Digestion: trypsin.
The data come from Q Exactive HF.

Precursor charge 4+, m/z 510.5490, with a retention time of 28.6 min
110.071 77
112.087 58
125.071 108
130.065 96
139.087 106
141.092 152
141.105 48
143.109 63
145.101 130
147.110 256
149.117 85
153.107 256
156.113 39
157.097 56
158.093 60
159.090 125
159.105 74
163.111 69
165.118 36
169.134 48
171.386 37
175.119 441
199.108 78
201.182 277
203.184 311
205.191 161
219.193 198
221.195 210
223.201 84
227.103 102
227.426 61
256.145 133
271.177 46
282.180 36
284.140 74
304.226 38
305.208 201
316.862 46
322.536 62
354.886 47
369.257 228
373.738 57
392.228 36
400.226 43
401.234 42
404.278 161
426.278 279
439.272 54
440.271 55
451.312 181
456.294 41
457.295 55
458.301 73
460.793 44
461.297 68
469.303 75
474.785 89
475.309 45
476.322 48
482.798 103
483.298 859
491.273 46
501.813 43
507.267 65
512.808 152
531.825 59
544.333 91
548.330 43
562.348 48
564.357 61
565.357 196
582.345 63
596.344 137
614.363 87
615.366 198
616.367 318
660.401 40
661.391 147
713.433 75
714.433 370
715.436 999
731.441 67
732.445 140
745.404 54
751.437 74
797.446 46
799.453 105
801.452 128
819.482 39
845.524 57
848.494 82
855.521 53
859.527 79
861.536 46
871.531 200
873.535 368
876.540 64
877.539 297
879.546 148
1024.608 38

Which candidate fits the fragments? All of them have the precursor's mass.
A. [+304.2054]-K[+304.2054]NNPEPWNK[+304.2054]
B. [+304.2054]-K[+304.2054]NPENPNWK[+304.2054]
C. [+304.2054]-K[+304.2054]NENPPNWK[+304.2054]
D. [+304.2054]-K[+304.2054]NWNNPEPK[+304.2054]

Result: A, [+304.2054]-K[+304.2054]NNPEPWNK[+304.2054]. Matching the b and y ions to the spectrum gives 9 for A, 6 for B, 6 for C and 3 for D.

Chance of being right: 99%
Peak assignments:
mz,ion
159.090,imm(W)
305.208,tag ion
369.257,b1^2+
426.278,b2^2+
451.312,y1
474.785,b3-NH3^2+
483.298,b3^2+
531.825,b4^2+
548.330,y2-NH3
565.357,y2
596.344,b5^2+
751.437,y3
848.494,y4